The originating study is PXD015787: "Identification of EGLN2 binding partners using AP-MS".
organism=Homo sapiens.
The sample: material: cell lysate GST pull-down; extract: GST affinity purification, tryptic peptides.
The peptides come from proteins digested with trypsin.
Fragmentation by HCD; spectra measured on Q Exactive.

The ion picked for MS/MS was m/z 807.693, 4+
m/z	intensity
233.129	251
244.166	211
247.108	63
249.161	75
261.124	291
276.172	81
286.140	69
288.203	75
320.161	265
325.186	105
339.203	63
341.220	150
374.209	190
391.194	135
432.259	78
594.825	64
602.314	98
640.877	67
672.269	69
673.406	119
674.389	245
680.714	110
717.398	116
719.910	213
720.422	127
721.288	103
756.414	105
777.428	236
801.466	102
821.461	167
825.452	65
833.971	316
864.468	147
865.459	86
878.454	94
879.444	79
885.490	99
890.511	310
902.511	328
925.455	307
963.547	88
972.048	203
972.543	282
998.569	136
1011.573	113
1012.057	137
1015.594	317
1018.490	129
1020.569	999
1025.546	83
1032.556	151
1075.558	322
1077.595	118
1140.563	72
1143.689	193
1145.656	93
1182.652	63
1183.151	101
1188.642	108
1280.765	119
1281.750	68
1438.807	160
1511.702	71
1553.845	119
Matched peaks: 288.203: y2, 673.406: y6, 801.466: y7, 902.511: y8, 1015.594: y9, 1143.689: y10, 1280.765: y11, 640.877: y11++, 1438.807: y13, 719.910: y13++, 1553.845: y14, 777.428: y14++, 833.971: y15++, 890.511: y16++, 972.048: y17++, 1020.569: y18++, 680.714: y18+++, 756.414: y20+++, 1182.652: y21++, 432.259: b3, 717.398: b6, 864.468: b7, 1075.558: b9, 1188.642: b10, 594.825: b10++, 885.490: y8-NH3, 998.569: y9-NH3, 825.452: y15-NH3++, 1011.573: y18-H2O++, 1012.057: y18-NH3++, 233.129: int PY-CO, 261.124: int PY, 286.140: int GLD, 325.186: int PNL, 374.209: int LPY, 972.543: y17++ isotope, 1183.151: y21++ isotope
Sequence: [Carbamyl]-FKLGLDFPNLPYLIDGTHKITQSNAILR
Confidence in the match: 25%
Close rivals: FK[Carbamyl]LGLDFPNLPYLIDGTHKITQSNAILR (10%)